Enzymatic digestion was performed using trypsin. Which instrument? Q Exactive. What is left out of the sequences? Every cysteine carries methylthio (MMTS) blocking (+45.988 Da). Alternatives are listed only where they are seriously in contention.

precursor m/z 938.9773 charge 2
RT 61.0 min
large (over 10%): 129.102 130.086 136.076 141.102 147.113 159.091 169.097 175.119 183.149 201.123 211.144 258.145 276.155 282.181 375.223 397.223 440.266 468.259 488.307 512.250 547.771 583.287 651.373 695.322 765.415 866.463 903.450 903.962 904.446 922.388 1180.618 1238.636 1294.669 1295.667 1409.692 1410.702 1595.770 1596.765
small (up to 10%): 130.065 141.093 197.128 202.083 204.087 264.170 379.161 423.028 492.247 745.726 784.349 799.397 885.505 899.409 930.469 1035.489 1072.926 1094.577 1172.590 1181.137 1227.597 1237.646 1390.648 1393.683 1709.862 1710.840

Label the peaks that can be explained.
- 169.10: b2
- 141.10: a2
- 282.18: b3
- 375.22: y3
- 1410.70: y13 13C
- 1295.67: y12 13C
- 1409.69: y13
- 136.08: imm. Y
- 159.09: imm. W
- 1294.67: y12
- 183.15: internal-PI-CO
- 276.16: y2
- 258.15: y2-H2O
- 147.11: y1
- 488.31: y4
- 866.46: y7
- 1595.77: y14
- 129.10: y1-H2O
- 468.26: b4
- 512.25: internal-PIWD
- 440.27: a4
- 583.29: b5
- 1180.62: y10
- 211.14: internal-PI
- 765.42: y6
- 651.37: y5
- 130.09: y1-NH3
- 397.22: internal-PIW
- 903.45: y16²⁺
- 1237.65: y11
- 379.16: internal-TNY
- 492.25: internal-ITNY
- 930.47: precursor-NH3²⁺
- 264.17: b3-H2O
- 202.08: internal-SN

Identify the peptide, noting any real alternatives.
{"APIWDGGSNITNYIVEK": 0.99}

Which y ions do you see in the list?
y1, y2, y3, y4, y5, y6, y7, y10, y11, y12, y13, y14 and y16.

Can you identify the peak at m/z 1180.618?
m/z 1180.618 is due to y10, that is, the last 10 residues (SNITNYIVEK), charge 1+.